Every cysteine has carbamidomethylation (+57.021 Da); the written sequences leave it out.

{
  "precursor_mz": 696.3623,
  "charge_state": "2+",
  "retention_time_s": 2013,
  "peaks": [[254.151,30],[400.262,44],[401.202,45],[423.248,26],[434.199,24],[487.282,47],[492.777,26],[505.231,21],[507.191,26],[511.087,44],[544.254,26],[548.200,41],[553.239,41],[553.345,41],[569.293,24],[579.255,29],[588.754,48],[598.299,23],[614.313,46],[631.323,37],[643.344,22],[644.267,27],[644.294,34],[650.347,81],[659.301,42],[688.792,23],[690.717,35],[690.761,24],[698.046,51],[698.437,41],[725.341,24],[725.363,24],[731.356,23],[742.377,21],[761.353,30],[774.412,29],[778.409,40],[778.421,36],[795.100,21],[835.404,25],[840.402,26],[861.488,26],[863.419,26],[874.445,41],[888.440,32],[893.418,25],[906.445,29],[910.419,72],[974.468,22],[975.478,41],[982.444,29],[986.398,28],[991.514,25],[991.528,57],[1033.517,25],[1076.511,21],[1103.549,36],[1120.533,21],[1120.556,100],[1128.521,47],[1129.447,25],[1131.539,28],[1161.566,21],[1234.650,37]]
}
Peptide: TGIENVQYSPVGK (99%)
PTMs: none
Elemental formula: C61H98N16O21
Calculated mass: 1390.7092 Da
Mass error: +0.6 ppm
Bond coverage: 6 of 12
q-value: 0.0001
Measured neutral mass: 1390.710 Da
Residues whose order the peaks leave open: T1-I3, N5-V6, P10-K13
Explained peaks:
m/z 400.262: y4
m/z 487.282: y5
m/z 650.347: y6
m/z 778.409: y7
m/z 991.514: y9
m/z 1120.556: y10
m/z 401.202: b4
m/z 614.313: b6
m/z 742.377: b7
m/z 1103.549: y10-NH3
m/z 254.151: b3-H2O
m/z 725.341: b7-NH3
m/z 974.468: b9-H2O

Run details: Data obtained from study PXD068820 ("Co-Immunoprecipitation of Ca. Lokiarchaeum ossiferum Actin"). The sample was taken from Candidatus Lokiarchaeum ossiferum. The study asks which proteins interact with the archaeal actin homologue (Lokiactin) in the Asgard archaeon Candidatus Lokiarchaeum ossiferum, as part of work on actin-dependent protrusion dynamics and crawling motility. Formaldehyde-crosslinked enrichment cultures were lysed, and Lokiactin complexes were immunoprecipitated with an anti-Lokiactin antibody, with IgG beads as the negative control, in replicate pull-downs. Sample details: material: formaldehyde-crosslinked cell lysate; treatment: anti-Lokiactin antibody pull-down; extract: immunoprecipitation, on-bead digest. The peptides result from digestion with trypsin. The mass spectrometer used for acquisition was timsTOF HT.